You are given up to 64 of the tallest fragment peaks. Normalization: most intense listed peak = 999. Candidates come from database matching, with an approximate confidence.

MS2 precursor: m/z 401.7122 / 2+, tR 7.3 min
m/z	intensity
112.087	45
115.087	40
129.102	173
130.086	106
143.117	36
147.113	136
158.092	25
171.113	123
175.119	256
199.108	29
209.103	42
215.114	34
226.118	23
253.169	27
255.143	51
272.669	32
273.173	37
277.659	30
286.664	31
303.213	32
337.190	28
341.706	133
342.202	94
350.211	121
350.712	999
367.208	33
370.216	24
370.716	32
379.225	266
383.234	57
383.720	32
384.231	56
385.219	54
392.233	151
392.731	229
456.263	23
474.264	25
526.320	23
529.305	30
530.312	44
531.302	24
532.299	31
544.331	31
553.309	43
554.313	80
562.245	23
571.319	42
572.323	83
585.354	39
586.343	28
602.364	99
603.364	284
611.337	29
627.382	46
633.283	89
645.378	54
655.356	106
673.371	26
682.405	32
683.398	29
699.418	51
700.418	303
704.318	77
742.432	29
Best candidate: unknown

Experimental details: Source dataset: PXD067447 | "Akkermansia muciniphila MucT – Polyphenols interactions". The sample was obtained from Akkermansia muciniphila ATCC BAA-835. Recorded for this sample: strain: MucT (ATCC BAA-835); material: cells; medium: basal medium; treatment: vehicle control; time: 21 h. The proteins underwent trypsin digestion. Acquisition: HCD on Orbitrap Exploris 480.